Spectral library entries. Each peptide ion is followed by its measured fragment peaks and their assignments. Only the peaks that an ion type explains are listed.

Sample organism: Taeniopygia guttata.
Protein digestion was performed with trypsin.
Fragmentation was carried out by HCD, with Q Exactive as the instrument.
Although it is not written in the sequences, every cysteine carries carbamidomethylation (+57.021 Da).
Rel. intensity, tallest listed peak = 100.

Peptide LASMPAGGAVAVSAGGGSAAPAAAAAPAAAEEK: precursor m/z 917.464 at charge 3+
216.098 4 internal SAG
240.134 38 internal AAP
254.150 10 b_3-18
272.160 22 b_3
311.171 22 internal AAPA
354.175 4 internal PAGGA
375.206 5 a_4
382.208 18 internal PAAAA
385.190 8 b_4-18
403.202 7 b_4
440.210 5 internal PAAAE
453.246 24 internal PAGGAV
476.236 5 y_4
547.272 5 y_5
569.259 7 internal PAAAEE
584.307 8 y_13^2
715.361 63 y_7
756.369 5 b_9
786.397 30 y_8
837.425 4 b_10-18
855.435 11 b_10
857.436 32 y_9
908.459 3 b_11-18
926.480 8 b_11
928.474 28 y_10
999.508 23 y_11
1007.531 7 b_12-18
1025.552 11 b_12
1070.547 9 y_12
1094.557 5 b_13-18
1112.573 4 b_13
1165.599 5 b_14-18
1167.600 100 y_13
1238.639 10 y_14
1240.627 3 b_15
1309.663 4 y_15
1583.788 7 b_20
Posterior probability: 99%